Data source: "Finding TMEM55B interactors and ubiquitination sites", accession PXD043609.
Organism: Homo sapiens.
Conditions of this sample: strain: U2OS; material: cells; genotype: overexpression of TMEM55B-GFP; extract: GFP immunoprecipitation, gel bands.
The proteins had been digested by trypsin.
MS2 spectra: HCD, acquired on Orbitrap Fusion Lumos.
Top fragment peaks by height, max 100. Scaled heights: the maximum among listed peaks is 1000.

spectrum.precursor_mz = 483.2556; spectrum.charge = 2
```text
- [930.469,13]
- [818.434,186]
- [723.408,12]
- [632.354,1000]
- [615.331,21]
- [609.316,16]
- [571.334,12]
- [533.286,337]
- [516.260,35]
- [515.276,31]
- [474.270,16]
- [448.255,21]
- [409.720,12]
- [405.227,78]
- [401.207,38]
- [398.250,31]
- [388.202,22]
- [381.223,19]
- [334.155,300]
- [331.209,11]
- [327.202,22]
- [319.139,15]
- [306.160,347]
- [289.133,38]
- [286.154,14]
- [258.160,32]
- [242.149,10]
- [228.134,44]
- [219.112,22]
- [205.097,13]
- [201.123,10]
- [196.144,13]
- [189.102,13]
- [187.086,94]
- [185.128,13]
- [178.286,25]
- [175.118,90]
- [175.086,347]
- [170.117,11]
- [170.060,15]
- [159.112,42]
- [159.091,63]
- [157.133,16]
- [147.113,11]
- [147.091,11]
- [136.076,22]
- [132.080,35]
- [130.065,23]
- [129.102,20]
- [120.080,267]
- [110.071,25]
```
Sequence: FWVQVMR (99%)
Molecular formula: C46H68N12O9S | Monoisotopic mass: 964.4953 Da | Mass error: +1.4 ppm | Bonds covered: 6 of 6 | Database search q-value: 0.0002 | From protein: Protein spire homolog 1 (SPIRE1, Q08AE8) | Protein positions: 272-278 | Organism: Homo sapiens | Precursor neutral mass: 964.497 Da | Order not fixed by the main ion series: none
What each peak is: 120.080 Imm-F, 159.091 Imm-W, 175.118 y1, 228.134 int VQ, 258.160 int WV-28, 286.154 int WV, 289.133 y2-17, 306.160 y2, 327.202 int VQV, 334.155 b2, 388.202 y3-17, 401.207 y6-17^2, 405.227 y3, 409.720 y6^2, 515.276 y4-18, 516.260 y4-17, 533.286 y4, 615.331 y5-17, 632.354 y5, 818.434 y6